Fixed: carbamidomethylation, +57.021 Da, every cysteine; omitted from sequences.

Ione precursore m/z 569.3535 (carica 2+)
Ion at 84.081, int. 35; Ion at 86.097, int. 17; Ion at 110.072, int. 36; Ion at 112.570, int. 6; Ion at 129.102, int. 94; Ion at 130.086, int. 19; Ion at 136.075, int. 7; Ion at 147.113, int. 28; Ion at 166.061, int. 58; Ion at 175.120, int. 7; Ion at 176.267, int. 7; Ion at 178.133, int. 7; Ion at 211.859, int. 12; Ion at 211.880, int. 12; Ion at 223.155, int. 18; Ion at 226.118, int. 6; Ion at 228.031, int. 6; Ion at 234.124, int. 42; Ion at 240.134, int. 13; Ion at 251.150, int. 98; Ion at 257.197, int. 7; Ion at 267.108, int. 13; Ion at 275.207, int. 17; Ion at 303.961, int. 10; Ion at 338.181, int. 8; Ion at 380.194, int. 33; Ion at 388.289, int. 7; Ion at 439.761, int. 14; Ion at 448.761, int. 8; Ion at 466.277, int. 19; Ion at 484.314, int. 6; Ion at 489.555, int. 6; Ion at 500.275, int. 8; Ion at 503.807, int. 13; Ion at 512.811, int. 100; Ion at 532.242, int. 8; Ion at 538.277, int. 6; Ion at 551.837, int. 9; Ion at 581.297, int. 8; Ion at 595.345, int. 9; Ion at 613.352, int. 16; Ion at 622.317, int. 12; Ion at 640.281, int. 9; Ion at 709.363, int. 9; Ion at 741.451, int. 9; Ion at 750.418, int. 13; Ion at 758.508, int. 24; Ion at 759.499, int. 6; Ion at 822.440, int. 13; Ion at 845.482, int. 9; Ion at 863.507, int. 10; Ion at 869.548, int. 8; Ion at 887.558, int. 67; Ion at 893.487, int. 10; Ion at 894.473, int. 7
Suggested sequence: IHELEKIKK - firm, 99%
Mass error: +0.6 ppm | Explained intensity: 65% | Cleavages seen: 7 of 8 | Precursor neutral mass: 1136.692 Da | Order not fixed by the main ion series: L4-E5
Annotated peaks:
* 84.081 = imm(K-NH3)
* 86.097 = imm(L/I)
* 110.072 = imm(H)
* 129.102 = y1-H2O
* 130.086 = y1-NH3
* 147.113 = y1
* 223.155 = a2
* 251.150 = b2
* 257.197 = y2-H2O
* 267.108 = int. HE
* 275.207 = y2
* 380.194 = b3
* 388.289 = y3
* 484.314 = int. LEKI
* 500.275 = int. ELEK
* 503.807 = y8-H2O(2+)
* 512.811 = y8(2+)
* 622.317 = b5
* 750.418 = b6
* 758.508 = y6
* 845.482 = b7-H2O
* 863.507 = b7
* 869.548 = y7-H2O
* 887.558 = y7

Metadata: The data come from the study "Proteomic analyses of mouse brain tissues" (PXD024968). Material from Mus musculus was analysed. The enzyme used for digestion was trypsin. Instrument: Q Exactive HF; fragmentation: HCD.